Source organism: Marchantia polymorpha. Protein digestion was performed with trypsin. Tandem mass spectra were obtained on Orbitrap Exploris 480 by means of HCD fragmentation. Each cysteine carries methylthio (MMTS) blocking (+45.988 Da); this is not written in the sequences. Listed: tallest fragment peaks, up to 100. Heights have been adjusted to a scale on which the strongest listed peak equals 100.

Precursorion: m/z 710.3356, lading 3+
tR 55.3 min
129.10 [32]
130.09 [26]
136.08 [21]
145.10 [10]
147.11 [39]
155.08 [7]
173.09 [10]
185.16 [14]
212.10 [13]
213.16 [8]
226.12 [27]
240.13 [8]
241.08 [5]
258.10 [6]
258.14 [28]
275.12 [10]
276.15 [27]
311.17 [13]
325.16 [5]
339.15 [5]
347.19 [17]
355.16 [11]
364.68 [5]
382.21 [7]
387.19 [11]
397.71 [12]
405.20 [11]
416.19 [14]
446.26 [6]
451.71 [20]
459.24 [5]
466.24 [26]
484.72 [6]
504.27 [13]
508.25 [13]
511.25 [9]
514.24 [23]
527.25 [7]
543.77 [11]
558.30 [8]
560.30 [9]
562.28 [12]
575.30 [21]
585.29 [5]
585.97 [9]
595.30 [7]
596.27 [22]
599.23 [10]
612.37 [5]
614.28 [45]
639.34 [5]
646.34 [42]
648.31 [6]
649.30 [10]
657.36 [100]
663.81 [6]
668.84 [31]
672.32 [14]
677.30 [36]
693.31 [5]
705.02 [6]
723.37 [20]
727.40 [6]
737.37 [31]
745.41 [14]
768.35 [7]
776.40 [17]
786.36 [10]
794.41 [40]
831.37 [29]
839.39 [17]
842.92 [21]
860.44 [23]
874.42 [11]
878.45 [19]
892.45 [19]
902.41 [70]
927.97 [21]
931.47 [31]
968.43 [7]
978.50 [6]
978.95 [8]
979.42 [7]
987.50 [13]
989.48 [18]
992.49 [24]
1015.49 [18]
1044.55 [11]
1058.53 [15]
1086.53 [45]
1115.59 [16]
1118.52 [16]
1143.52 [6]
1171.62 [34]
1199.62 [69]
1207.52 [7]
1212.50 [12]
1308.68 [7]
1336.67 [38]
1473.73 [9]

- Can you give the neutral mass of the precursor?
  Mass (neutral) 2127.985 Da, computed as (m/z − 1.00728) × 3.

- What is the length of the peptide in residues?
  21 residues.

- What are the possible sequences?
  ATPPSSSASPQEEDVAAVEEK - very high

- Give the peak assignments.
  - y1-H2O, 129.10
- y1-NH3, 130.09
- a2, 145.10
- y1, 147.11
- b2-H2O, 155.08
- b2, 173.09
- y2-H2O, 258.14
- y2, 276.15
- internal PQE, 355.16
- y3-H2O, 387.19
- y3, 405.20
- y4, 504.27
- internal PPSSSA, 527.25
- y5, 575.30
- internal PQEED, 599.23
- y6, 646.34
- y12-NH3 2+, 663.81
- y12 2+, 672.32
- y7-H2O, 727.40
- y7, 745.41
- b9-H2O, 768.35
- b9, 786.36
- y8, 860.44
- y19 2+, 978.95
- y9, 989.48
- y10, 1118.52

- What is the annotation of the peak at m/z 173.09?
  m/z 173.09 = b2; the first 2 residues (AT), charge 1+.

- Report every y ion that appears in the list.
  y1, y2, y3, y4, y5, y6, y7, y8, y9, y10, y12 and y19.

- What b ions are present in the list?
  b2 and b9.